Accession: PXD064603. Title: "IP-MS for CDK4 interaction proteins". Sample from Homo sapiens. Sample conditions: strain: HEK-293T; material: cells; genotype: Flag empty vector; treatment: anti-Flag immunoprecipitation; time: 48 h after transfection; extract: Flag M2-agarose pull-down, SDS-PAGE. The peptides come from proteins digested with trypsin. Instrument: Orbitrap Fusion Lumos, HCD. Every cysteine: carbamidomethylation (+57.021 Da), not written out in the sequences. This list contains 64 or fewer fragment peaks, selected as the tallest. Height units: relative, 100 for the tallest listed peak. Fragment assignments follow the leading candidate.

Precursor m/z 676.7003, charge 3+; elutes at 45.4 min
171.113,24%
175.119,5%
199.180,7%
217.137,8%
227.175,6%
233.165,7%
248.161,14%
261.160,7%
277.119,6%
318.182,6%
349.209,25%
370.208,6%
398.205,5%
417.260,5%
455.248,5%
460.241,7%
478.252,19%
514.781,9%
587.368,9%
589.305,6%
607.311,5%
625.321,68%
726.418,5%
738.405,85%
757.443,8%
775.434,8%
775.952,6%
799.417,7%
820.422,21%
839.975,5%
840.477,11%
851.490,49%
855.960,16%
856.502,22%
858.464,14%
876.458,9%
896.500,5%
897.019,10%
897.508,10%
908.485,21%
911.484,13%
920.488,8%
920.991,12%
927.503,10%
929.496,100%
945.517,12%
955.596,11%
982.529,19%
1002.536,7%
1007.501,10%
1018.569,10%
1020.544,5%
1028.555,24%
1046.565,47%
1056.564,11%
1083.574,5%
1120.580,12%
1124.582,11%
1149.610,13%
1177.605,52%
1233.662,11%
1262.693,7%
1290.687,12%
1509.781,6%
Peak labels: 248.16 = y2+, 349.21 = y3+, 478.25 = y4+, 625.32 = y5+, 738.41 = y6+, 851.49 = y7+, 982.53 = y8+, 1083.57 = y9+, 799.42 = y14++, 855.96 = y15++, 929.50 = y16++, 171.11 = b2+, 318.18 = b3+, 587.37 = b5+, 945.52 = b9+, 1046.57 = b10+, 1177.61 = b11+, 589.31 = b11++, 1290.69 = b12+, 460.24 = y4-H2O+, 607.31 = y5-H2O+, 920.49 = y16-H2O++, 840.48 = b8-H2O+, 927.50 = b9-H2O+, 1028.56 = b10-H2O+, 514.78 = b10-H2O++, 1018.57 = a10+, 1149.61 = a11+, 1262.69 = a12+, 199.18 = int. IL-CO, 227.18 = int. IL, 233.17 = int. FL-CO, 261.16 = int. FL, 277.12 = int. FE, 417.26 = int. FLR, 920.99 = y16-H2O++ isotope
Ranked matches:
- AVFLRPSSSTMILFETTK [near certain]
Elemental formula: C92H150N22O27S | Calculated mass: 2027.0761 Da | Error: +1.4 ppm | Share of listed intensity explained: 73% | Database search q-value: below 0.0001 | Protein match: Uncharacterized protein KIAA1671 (KIAA1671, Q9BY89) | Location: 134-151 | Organism: Homo sapiens | Stretches of unproven order: A1-V2, P6-S9, T17-K18